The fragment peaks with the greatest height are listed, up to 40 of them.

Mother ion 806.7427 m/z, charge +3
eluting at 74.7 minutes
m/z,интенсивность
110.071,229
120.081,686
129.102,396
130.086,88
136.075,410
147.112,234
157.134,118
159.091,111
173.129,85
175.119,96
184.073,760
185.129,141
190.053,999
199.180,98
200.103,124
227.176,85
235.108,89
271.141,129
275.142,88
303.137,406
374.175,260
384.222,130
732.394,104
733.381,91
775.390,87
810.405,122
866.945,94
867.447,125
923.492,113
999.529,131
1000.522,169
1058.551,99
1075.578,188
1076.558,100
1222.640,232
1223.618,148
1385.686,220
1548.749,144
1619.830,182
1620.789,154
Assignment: (ac)-M(ox)IAAQLLAYYFTELKDDQVK, probability 0.99
Chemical formula: C111H172N24O34S | Calculated mass: 2417.2189 Da | Measured neutral mass: 2417.206 Da | Stretches of unproven order: A4-Q5, T12-L14, K15-V19
Labelled peaks:
m/z 120.081: immonium F
m/z 129.102: y1-H2O
m/z 130.086: y1-NH3
m/z 136.075: immonium Y
m/z 147.112: y1
m/z 157.134: internal-IA-CO
m/z 185.129: internal-IA
m/z 190.053: b1
m/z 199.180: internal-LL-CO
m/z 200.103: internal-AQ
m/z 227.176: internal-LL
m/z 235.108: internal-AY
m/z 271.141: internal-AAQ
m/z 275.142: a2
m/z 303.137: b2
m/z 374.175: b3
m/z 384.222: internal-IAAQ
m/z 732.394: y6
m/z 810.405: y13 2+
m/z 866.945: y14 2+
m/z 867.447: y14 2+ iso1
m/z 923.492: y15 2+
m/z 1058.551: y18 2+
m/z 1075.578: y9
m/z 1222.640: y10
m/z 1385.686: y11
m/z 1548.749: y12

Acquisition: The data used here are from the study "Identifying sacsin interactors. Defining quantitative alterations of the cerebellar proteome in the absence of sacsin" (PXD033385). Species in the dataset: Homo sapiens and Mus musculus. Recorded for this sample: strain: C57BL/6; material: cerebellum; genotype: wild type; extract: whole tissue lysate (8 M urea); method: Orbitrap Exploris 480. The peptides result from digestion with trypsin. Fragmentation was done with HCD.